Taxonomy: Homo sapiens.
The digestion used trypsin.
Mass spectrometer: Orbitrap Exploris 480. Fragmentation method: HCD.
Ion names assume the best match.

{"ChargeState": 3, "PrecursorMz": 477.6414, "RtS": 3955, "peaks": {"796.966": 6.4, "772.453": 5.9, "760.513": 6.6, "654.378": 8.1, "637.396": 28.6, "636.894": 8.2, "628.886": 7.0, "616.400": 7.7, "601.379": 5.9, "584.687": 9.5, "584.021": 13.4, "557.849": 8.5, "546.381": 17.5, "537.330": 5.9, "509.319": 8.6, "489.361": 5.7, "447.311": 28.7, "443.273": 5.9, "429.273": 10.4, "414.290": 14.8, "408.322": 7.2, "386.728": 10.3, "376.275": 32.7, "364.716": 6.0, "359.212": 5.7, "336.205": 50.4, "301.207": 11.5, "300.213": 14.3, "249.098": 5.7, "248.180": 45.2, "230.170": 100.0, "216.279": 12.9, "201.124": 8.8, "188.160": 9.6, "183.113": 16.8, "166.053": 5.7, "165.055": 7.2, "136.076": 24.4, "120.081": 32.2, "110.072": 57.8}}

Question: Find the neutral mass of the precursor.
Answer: (m/z − 1.00728) × 3 = 1429.902 Da.

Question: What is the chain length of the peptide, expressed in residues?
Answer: 9 residues in total.

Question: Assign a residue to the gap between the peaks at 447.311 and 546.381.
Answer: It works out to 99.070, which fits valine (V) (residue mass 99.068).

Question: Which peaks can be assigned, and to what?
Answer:
- y1 +K[TMT6plex], 376.275
- y2 +A, 447.311
- y3 +V, 546.381
- y5 +TI, 760.513
- b4++, 336.205
- b5 +T, 772.453
- b5++, 386.728
- b6++ +I, 443.273
- y6-H2O++, 429.273
- b4-NH3, 654.378
- tag ion, 230.170

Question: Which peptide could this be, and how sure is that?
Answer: [TMT6plex]-RVADTIVAK[TMT6plex] (secure, 99%)